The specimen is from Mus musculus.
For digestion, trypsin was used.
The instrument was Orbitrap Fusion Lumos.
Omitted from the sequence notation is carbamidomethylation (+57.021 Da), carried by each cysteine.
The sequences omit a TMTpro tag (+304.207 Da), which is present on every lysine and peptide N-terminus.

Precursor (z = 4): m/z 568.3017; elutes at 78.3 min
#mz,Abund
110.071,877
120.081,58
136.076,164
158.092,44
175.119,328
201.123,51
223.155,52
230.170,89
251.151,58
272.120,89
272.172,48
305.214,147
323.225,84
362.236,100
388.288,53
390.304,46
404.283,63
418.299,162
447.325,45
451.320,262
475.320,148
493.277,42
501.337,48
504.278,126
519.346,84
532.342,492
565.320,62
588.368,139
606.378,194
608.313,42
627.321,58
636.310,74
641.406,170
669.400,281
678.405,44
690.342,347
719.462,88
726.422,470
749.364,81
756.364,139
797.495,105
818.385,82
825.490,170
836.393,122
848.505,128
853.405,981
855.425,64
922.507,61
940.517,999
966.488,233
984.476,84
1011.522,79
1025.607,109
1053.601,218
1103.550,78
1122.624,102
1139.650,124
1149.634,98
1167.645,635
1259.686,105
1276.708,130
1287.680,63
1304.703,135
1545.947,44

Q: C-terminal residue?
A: That is arginine (R).

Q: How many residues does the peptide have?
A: Residues: 18.

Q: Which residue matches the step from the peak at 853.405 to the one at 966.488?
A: Gap 113.083: leucine or isoleucine (L/I), residue mass 113.084.

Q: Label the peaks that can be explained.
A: b7 (940.517), y7 (853.405), immonium H (110.071), b9 (1167.645), b3 (532.342), b5 (726.422), y6 (690.342), y1 (175.119), b4 (669.400), y8 (966.488), b8 (1053.601), a4 (641.406), b6 (825.490), immonium Y (136.076), b2 (475.320), intact tag (305.214), b10 (1304.703), a10 (1276.708), y4 (504.278), a9 (1139.650), a8 (1025.607), a6 (797.495), b1 (362.236), b9-H2O (1149.634), y9 (1103.550), b10-NH3 (1287.680), b7-H2O (922.507), HI internal (251.151), HI-CO internal (223.155), a2 (447.325), y1-NH3 (158.092)

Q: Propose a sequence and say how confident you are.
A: GLGHGVDLNHIYGETLDR - 99%

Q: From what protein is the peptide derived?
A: Prostaglandin G/H synthase 2 (Ptgs2, Q05769), residues 209 to 226.

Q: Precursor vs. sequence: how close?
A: The mass error is 0.0 ppm, as the calculated m/z is 568.3017.

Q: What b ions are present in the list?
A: b1, b2, b3, b4, b5, b6, b7, b8, b9 and b10.

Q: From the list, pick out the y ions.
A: y1, y4, y6, y7, y8 and y9.